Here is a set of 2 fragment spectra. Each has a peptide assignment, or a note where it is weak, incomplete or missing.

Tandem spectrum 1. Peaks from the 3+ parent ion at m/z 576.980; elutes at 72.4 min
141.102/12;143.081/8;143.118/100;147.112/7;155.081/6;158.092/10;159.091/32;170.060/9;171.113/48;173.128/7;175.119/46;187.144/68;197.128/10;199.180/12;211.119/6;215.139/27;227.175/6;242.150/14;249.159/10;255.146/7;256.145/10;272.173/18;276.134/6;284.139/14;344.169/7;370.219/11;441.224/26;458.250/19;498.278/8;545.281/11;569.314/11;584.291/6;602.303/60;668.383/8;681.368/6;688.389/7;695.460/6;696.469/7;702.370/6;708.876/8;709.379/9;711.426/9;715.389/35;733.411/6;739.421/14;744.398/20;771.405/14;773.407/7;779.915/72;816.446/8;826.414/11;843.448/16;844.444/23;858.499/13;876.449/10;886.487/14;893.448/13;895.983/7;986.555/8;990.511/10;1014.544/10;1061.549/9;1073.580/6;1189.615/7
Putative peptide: AVAAARQAFQIGSPWR
Conf.: 50%
Not ruled out: AVAAARQAFQLGSPWR (prob. 50%)
I/L variants: identical fragment masses.
Matched peaks (best match): 143.118 (a2), 779.915 (y14++), 602.303 (y5), 171.113 (b2), 175.119 (y1), 715.389 (y6), 159.091 (Imm-W), 441.224 (y3-NH3), 744.398 (y13++), 458.250 (y3), 843.448 (y7), 886.487 (b9), 739.421 (b8), 771.405 (y14-NH3++), 242.150 (b3), 284.139 (internal-PW), 858.499 (a9), 545.281 (y4), 826.414 (y7-NH3), 370.219 (internal-AAAR), 990.511 (y8), 1014.544 (b10), 158.092 (y1-NH3), 256.145 (internal-PW-CO), 709.379 (y12++ isotope), 711.426 (a8), 1061.549 (y9), 143.081 (internal-AA), 668.383 (b7), 708.876 (y12++), 986.555 (a10), 344.169 (y2-NH3), 1189.615 (y10), 584.291 (y5-H2O), 276.134 (internal-FQ)

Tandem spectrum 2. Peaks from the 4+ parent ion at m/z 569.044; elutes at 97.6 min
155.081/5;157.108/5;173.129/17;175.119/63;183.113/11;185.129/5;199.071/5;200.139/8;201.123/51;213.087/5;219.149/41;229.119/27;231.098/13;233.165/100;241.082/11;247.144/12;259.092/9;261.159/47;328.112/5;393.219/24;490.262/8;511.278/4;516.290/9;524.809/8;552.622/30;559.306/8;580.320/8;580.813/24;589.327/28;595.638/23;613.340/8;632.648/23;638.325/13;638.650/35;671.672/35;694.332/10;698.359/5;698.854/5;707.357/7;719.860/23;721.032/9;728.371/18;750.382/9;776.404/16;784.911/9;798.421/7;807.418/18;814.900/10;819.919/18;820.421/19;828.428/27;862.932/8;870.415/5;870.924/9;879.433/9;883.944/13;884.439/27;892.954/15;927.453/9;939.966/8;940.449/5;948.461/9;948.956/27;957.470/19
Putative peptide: LFVEESIYDEFVRRSVER
Conf.: 99%
Not ruled out: none found
Matched peaks: 233.165 (a2), 175.119 (y1), 201.123 (internal-SI), 261.159 (b2), 219.149 (internal-FV-CO), 638.650 (y15+++), 671.672 (y16+++), 552.622 (y13+++), 589.327 (y9++), 229.119 (internal-VE), 884.439 (y14-NH3++), 828.428 (y13++), 948.956 (y15-NH3++), 580.813 (y9-NH3++), 393.219 (y9+++), 595.638 (y14+++), 719.860 (y11-NH3++), 957.470 (y15++), 820.421 (y13-NH3++ isotope), 728.371 (y11++), 819.919 (y13-NH3++), 173.129 (internal-SI-CO), 776.404 (y12-NH3++), 892.954 (y14++), 883.944 (b14-NH3++), 231.098 (internal-EE-CO), 638.325 (y10-NH3++), 247.144 (internal-FV), 183.113 (internal-SI-H2O), 241.082 (internal-EE-H2O), 948.461 (y15-H2O++), 259.092 (internal-EE), 784.911 (y12++), 927.453 (b15-NH3++), 516.290 (y8-NH3++), 490.262 (y4), 580.320 (y9-H2O++), 524.809 (y8++), 157.108 (y1-H2O)

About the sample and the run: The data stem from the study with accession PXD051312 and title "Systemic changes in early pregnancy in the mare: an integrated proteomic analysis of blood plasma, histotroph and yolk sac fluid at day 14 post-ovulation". Organism: Equus caballus. Digestion was done with trypsin. Fragmentation method: HCD.